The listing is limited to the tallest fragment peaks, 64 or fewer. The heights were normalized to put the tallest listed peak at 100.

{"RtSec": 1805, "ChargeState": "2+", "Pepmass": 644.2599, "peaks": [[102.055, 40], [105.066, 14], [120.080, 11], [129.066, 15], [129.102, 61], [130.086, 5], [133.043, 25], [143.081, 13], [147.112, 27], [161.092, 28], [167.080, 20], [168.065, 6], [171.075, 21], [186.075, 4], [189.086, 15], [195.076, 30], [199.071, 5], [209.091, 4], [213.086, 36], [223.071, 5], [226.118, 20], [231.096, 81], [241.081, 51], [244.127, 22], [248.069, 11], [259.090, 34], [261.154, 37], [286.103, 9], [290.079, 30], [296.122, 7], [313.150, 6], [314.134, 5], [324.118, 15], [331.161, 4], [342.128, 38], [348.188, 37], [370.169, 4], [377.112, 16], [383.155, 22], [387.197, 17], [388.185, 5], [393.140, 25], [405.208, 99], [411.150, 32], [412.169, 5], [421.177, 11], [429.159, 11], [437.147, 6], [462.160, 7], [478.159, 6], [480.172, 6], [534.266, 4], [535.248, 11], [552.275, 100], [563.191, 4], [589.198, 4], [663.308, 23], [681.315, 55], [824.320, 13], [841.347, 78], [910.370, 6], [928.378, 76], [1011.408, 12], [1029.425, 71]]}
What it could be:
* EETSC(cam)EFGSNK	99%
Modifications: carbamidomethylation on C5
Elemental formula: C51H78N14O23S
Calculated mass: 1286.5085 Da
Explained intensity: 79%
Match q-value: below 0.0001
What each peak is: 102.055 a_1; 120.080 F immonium; 129.102 y_1-H2O; 130.086 y_1-NH3; 133.043 C(cam) immonium; 147.112 y_1; 161.092 TS-CO internal; 171.075 TS-H2O internal; 189.086 TS internal; 231.096 a_2; 241.081 b_2-H2O; 244.127 y_2-NH3; 248.069 SC(cam) internal; 259.090 b_2; 261.154 y_2; 290.079 C(cam)E internal; 331.161 y_3-NH3; 342.128 b_3-H2O; 348.188 y_3; 377.112 SC(cam)E internal; 387.197 y_4-H2O; 388.185 y_4-NH3; 405.208 y_4; 412.169 y_7-H2O(2+); 421.177 y_7(2+); 429.159 b_4-H2O; 437.147 C(cam)EF internal; 478.159 ETSC(cam) internal; 534.266 y_5-H2O; 535.248 y_5-NH3; 552.275 y_5; 663.308 y_6-H2O; 681.315 y_6; 824.320 y_7-NH3; 841.347 y_7; 910.370 y_8-H2O; 928.378 y_8; 1011.408 y_9-H2O; 1029.425 y_9

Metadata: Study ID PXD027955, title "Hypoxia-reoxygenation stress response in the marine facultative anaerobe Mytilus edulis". The sample was obtained from Mytilus edulis. The sample: material: digestive gland mitochondria; extract: phosphoprotein enrichment; treatment: normoxic control. The enzyme used for digestion was trypsin. Instrument = Q Exactive.